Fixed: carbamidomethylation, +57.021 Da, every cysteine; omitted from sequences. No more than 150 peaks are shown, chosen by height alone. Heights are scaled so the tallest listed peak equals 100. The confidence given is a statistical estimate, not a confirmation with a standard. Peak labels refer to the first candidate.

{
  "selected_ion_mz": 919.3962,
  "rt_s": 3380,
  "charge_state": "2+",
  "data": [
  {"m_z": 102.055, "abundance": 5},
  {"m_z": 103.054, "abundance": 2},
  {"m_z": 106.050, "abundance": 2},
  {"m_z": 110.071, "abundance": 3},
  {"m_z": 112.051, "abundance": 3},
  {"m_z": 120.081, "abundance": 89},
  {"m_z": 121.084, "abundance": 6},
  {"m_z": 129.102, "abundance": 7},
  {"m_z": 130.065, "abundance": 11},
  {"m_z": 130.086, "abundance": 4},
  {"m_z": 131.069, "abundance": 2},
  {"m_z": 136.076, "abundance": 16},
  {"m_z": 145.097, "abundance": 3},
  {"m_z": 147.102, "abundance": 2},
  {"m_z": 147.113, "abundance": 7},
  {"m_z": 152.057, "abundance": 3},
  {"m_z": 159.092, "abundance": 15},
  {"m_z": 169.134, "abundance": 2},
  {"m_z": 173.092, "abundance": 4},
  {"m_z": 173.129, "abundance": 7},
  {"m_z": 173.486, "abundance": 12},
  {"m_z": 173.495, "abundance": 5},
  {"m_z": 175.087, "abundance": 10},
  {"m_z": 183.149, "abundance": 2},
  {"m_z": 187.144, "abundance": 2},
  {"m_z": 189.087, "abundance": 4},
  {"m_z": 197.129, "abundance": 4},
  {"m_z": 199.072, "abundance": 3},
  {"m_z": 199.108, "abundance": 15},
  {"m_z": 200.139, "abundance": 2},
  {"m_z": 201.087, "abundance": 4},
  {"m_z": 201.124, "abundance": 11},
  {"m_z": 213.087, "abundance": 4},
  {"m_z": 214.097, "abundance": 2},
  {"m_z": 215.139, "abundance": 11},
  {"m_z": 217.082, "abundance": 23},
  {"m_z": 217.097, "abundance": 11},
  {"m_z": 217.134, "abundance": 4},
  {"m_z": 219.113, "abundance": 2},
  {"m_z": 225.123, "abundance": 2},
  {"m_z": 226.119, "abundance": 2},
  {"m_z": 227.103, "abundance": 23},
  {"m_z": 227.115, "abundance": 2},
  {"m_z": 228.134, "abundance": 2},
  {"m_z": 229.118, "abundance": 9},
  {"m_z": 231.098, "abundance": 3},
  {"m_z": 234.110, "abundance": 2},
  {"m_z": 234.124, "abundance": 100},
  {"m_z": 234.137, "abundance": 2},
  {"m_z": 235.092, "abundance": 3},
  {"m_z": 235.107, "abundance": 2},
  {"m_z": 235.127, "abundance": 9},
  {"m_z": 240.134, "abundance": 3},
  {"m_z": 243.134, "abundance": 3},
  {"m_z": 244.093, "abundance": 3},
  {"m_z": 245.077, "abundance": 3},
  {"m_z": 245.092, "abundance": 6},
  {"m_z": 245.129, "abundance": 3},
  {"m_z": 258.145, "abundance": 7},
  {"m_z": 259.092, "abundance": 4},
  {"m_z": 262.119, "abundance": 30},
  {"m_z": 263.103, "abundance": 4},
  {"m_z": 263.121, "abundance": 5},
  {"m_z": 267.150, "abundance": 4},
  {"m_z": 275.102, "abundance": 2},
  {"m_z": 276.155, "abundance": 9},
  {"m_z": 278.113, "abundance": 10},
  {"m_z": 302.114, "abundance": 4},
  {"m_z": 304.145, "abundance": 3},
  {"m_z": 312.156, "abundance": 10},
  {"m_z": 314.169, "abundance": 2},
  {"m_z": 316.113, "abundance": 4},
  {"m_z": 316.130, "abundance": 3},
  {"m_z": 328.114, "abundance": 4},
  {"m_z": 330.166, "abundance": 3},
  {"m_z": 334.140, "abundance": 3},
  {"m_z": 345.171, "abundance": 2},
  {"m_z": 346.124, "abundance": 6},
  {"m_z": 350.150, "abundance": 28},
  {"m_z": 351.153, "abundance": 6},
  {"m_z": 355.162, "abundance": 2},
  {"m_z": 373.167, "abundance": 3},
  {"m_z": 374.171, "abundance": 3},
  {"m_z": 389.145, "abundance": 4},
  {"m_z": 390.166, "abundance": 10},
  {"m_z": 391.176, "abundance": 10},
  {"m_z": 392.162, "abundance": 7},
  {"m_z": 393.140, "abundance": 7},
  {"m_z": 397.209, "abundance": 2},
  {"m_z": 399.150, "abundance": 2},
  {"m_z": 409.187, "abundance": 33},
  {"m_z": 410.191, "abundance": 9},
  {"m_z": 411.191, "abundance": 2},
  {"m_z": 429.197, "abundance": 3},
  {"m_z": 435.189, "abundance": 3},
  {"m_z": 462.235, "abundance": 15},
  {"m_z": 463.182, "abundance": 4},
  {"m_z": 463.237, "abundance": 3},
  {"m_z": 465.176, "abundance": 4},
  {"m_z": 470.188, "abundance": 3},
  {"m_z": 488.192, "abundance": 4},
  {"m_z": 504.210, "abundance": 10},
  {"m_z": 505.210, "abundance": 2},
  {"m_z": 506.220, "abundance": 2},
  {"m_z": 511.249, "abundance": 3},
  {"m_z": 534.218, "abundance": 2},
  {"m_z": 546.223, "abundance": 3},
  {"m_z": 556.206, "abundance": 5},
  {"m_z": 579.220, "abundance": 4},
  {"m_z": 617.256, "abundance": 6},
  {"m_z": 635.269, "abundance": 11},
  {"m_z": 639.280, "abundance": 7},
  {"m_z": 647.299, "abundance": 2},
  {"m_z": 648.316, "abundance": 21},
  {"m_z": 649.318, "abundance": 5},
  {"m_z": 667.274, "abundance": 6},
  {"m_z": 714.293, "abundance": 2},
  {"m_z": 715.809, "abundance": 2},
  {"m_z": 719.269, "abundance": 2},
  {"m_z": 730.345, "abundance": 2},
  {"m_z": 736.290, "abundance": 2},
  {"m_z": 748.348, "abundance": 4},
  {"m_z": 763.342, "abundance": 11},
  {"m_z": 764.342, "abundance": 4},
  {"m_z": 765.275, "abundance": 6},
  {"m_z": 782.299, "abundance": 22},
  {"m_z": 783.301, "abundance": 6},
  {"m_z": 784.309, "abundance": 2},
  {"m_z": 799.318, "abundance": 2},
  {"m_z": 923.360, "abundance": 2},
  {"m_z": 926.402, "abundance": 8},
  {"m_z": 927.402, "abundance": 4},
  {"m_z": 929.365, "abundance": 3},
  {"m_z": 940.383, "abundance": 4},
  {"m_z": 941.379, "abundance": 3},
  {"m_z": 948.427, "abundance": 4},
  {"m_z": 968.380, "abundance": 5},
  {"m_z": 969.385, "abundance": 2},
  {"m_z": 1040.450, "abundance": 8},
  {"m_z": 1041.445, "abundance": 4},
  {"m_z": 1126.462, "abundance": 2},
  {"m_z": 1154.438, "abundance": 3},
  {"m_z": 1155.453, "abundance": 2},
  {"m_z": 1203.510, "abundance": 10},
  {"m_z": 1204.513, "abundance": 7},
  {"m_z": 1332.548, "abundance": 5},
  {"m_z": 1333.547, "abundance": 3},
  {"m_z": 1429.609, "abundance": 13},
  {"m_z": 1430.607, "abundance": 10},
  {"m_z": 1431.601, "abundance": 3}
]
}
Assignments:
y1	147.113
y2	276.155
y3	462.235
y4	648.316
y5	763.342
y6	926.402
y7	1040.450
y8	1203.510
y9	1332.548
y10	1429.609
b2	262.119
b3	409.187
y1-H2O	129.102
y1-NH3	130.086
y2-H2O	258.145
b2-NH3	245.092
b3-H2O	391.176
b3-NH3	392.162
a2	234.124
int PE-CO	199.108
int FP-CO	217.134
int PE	227.103
int FP	245.129
int YN	278.113
int DW	302.114
int WE	316.130
int WW-CO	345.171
int WW	373.167
int FPE	374.171
int PEY	390.166
int NYD	393.140
int YDW	465.176
int DWW	488.192
int PEYN	504.210
int YNYD	556.206
int NYDW	579.220
int PEYNY	667.274
int PEYNYD	782.299
immonium E	102.055
immonium F	120.081
immonium Y	136.076
immonium W	159.092
immonium F isotope	121.084
b2 isotope	263.121
b3 isotope	410.191
b3 2nd isotope	411.191
y3 isotope	463.237
int PEYN isotope	505.210
y4 isotope	649.318
y5 isotope	764.342
int PEYNYD isotope	783.301
int PEYNYD 2nd isotope	784.309
y6 isotope	927.402
y7 isotope	1041.445
y8 isotope	1204.513
y9 isotope	1333.547
y10 isotope	1430.607
y10 2nd isotope	1431.601
Call: NFFPEYNYDWWEK
Match confidence: very strong, 99%
Modifications: none
Theoretical neutral mass: 1836.7784 Da
Mass error: -0.3 ppm
Measured neutral mass: 1836.778 Da
Order not fixed by the main ion series: N1-F2

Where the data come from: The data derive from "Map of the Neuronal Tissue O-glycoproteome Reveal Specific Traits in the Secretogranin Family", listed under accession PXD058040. Biological source: Homo sapiens. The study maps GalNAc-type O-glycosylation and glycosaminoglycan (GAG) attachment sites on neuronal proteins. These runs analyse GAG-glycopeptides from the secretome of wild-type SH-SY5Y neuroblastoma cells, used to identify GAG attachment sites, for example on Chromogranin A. The sample: strain: SH-SY5Y; material: conditioned culture medium (secretome); genotype: wild type; medium: serum-free RPMI. The peptides result from digestion with trypsin. The fragmentation method was HCD, and the measurements were made on Orbitrap Fusion.